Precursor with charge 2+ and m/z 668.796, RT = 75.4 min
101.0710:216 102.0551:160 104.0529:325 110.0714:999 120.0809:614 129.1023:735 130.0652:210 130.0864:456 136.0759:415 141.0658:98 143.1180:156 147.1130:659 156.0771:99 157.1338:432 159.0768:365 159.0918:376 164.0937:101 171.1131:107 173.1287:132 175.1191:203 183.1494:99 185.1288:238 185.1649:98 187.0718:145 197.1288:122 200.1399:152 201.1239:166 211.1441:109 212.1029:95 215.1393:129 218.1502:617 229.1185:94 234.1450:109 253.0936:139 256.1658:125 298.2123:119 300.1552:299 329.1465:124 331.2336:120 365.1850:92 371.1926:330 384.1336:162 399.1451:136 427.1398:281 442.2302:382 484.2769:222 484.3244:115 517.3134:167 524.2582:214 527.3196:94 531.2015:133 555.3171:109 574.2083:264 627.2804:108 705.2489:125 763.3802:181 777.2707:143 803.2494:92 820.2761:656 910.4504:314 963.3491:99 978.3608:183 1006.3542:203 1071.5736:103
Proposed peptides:
* (+43.01)-MDHFMDWLAK (confidence 85%)
Molecular formula: C60H85N15O16S2; Matched intensity: 60%; Cleavages seen: 8 of 9; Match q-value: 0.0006
Assigned peaks: {"104.0529": "imm. M", "110.0714": "imm. H", "120.0809": "imm. F", "129.1023": "y1-H2O", "130.0864": "y1-NH3", "147.1130": "y1", "157.1338": "internal LA-CO", "159.0918": "imm. W", "185.1288": "internal LA", "200.1399": "y2-H2O", "201.1239": "y2-NH3", "218.1502": "y2", "253.0936": "internal DH", "331.2336": "y3", "399.1451": "a3", "427.1398": "b3", "517.3134": "y4", "524.2582": "y8++", "531.2015": "internal DHFM", "574.2083": "b4", "705.2489": "b5", "763.3802": "y6", "820.2761": "b6", "910.4504": "y7", "978.3608": "a7", "1006.3542": "b7"}

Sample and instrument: Peptides were produced with trypsin as the protease. The spectra were recorded with HCD fragmentation.